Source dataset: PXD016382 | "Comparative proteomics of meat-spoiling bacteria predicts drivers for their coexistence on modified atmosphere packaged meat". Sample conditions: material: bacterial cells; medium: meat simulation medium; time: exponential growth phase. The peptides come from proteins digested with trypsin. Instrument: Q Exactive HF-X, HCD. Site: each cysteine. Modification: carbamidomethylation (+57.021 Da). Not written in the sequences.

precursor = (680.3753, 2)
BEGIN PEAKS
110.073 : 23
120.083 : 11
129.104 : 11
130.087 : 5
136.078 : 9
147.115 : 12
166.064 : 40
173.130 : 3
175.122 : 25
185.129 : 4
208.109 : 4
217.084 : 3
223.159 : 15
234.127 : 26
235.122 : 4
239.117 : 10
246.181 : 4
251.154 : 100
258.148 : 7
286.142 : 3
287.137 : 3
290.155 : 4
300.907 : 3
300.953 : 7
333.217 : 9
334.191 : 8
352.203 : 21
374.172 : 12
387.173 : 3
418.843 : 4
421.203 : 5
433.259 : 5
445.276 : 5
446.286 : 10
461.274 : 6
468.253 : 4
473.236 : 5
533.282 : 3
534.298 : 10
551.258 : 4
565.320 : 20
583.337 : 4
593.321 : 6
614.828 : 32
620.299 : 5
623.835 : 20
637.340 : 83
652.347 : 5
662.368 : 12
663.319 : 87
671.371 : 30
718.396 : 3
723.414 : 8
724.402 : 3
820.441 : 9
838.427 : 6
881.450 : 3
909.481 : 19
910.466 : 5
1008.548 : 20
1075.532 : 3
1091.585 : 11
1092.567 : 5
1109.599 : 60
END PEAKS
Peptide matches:
* IHTVADVYQSVK (confident, 99%)
Calculated monoisotopic mass: 1358.7194 Da
Precursor error: +12.2 ppm
Matched intensity: 58%
Cleavages seen: 8 of 11
Protein match: Heme chaperone HemW (hemN, A0A1D2LDX4)
Position in protein: 134-145
Protein's organism: Brochothrix thermosphacta
Order taken from the database: A5-D6, V7-Y8, S10-V11
Assigned peaks: 110.073 -> H immonium, 129.104 -> y1-H2O, 130.087 -> y1-NH3, 136.078 -> Y immonium, 147.115 -> y1, 223.159 -> a2, 239.117 -> int(HT), 251.154 -> b2, 286.142 -> int(VAD), 333.217 -> y3, 334.191 -> b3-H2O, 352.203 -> b3, 433.259 -> b4-H2O, 461.274 -> y4, 614.828 -> y11-H2O(2+), 623.835 -> y11(2+), 637.340 -> b6, 671.371 -> precursor-H2O(2+), 718.396 -> b7-H2O, 723.414 -> y6, 909.481 -> y8, 1008.548 -> y9, 1091.585 -> y10-H2O, 1092.567 -> y10-NH3, 1109.599 -> y10